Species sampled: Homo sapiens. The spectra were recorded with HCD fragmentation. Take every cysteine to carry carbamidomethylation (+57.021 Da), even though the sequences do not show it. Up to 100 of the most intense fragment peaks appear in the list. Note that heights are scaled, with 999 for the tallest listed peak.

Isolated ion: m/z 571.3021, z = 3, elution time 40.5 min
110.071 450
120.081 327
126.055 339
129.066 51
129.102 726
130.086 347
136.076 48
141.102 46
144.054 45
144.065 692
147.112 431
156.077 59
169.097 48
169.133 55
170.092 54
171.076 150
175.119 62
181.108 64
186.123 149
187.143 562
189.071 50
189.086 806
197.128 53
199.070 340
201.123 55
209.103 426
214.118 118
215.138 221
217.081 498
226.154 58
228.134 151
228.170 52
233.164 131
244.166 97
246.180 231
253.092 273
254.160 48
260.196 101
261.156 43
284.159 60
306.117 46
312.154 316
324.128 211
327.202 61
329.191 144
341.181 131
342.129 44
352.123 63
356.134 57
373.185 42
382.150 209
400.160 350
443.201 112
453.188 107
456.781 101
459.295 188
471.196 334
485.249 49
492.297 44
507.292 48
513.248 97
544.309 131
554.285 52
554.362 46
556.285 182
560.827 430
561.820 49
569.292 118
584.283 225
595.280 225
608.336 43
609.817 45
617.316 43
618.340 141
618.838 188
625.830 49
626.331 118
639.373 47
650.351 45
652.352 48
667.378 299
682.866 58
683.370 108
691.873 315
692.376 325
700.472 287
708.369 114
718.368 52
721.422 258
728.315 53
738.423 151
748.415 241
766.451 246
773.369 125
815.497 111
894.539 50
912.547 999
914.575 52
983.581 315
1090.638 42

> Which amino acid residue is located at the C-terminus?
Lysine, symbol K.

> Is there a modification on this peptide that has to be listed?
No, there is none to report.

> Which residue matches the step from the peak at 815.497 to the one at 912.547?
A difference of 97.050 is observed; it matches proline (P), residue mass 97.053.

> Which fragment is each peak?
imm H (110.071), imm F (120.081), y1-H2O (129.102), y1-NH3 (130.086), int. AP-CO (141.102), y1 (147.112), int. AP (169.097), int. HA-CO (181.108), int. NV-CO (186.123), int. TL-CO (187.143), a2 (189.086), int. TL-H2O (197.128), b2-H2O (199.070), int. HA (209.103), int. NV (214.118), int. TL (215.138), b2 (217.081), int. LN (228.134), y2-H2O (228.170), y2 (246.180), int. DH (253.092), b3-H2O (312.154), int. DHA (324.128), int. LNV (327.202), int. PDK (341.181), int. FDH (400.160), y8++ (456.781), y4 (459.295), int. FDHA (471.196), y9++ (492.297), int. LFDH (513.248), y10++ (560.827), y11++ (618.340), y11++ 13C (618.838), int. PDKLNV (667.378), y12-H2O++ (682.866), y12++ (691.873), y12++ 13C (692.376), y6 (700.472), y13++ (748.415), y7 (815.497), y8-H2O (894.539), y8 (912.547), y9 (983.581)

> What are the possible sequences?
1) DTLFDHAPDKLNVVK (confident)

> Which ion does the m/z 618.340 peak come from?
The peak at m/z 618.340 is assigned to y11++, which represents the last 11 residues (DHAPDKLNVVK), charge 2+.